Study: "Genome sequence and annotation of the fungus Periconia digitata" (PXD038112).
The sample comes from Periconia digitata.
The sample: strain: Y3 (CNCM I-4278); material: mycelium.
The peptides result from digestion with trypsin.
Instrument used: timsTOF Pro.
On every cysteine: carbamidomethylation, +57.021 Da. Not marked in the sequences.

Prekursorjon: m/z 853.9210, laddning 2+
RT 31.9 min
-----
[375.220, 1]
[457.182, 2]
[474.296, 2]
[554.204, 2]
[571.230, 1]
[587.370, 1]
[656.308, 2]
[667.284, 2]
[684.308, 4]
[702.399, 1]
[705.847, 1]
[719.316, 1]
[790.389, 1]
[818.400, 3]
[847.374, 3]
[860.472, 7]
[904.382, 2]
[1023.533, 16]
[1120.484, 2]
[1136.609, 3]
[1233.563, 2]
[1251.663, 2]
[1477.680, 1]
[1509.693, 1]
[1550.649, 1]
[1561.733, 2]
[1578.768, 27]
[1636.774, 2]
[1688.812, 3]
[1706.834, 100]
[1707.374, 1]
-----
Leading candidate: AGPACNLYGTDIVDLK
Confidence: near certain
Next best: none
Theoretical neutral mass: 1705.8345 Da
Explained intensity: 93%
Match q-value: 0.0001
From protein: Alpha-glucosidase (PDIGIT_LOCUS14436, A0A9W4XZ35)
Protein positions: 53-68
Organism: Periconia digitata
Observed mass: 1705.827 Da
Stretches of unproven order: P3-A4, D14-K16
Peak labels: 375.220 -> y3+ | 457.182 -> b5+ | 474.296 -> y4+ | 554.204 -> b6-NH3+ | 571.230 -> b6+ | 587.370 -> y5+ | 667.284 -> b7-NH3+ | 684.308 -> b7+ | 702.399 -> y6+ | 705.847 -> y12++ | 719.316 -> int(PACNLY) | 818.400 -> y15++ | 847.374 -> b8+ | 860.472 -> y8+ | 904.382 -> b9+ | 1023.533 -> y9+ | 1120.484 -> b11+ | 1136.609 -> y10+ | 1233.563 -> b12+ | 1561.733 -> y14-NH3+ | 1578.768 -> y14+ | 1706.834 -> p+